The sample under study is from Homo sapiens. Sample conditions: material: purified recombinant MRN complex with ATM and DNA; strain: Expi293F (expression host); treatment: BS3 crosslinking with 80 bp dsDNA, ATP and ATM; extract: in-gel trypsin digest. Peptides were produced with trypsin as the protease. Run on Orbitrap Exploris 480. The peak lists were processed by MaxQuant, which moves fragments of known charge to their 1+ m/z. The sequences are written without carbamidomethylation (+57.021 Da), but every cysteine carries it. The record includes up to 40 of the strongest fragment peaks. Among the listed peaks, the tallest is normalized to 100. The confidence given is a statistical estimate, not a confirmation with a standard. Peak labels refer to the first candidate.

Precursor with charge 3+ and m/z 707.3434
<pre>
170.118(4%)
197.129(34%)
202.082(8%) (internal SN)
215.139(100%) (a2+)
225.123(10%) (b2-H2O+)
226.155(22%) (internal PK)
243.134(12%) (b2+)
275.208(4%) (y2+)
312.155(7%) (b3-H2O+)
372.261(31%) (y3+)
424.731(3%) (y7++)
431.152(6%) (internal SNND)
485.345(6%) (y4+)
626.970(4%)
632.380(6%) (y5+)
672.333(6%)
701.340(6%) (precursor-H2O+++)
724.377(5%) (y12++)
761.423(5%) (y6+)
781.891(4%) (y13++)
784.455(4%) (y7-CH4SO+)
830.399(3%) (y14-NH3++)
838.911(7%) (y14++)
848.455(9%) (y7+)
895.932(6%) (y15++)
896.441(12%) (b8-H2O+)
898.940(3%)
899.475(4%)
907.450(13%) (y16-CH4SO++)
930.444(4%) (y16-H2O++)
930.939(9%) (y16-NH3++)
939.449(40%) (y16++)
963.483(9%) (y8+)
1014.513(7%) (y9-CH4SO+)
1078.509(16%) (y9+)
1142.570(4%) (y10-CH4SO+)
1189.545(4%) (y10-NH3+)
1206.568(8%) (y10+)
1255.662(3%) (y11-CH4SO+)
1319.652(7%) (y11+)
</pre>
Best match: EISNNDKLQDDSEM[Oxidation]LPKK (confidence 99%)
Chemical formula: C87H146N24O35S | Monoisotopic mass: 2119.0103 Da | Precursor mass error: -0.9 ppm | Protein match: Nibrin (NBN, O60934) | Residues: 636-653 | Stretches of unproven order: E1-I2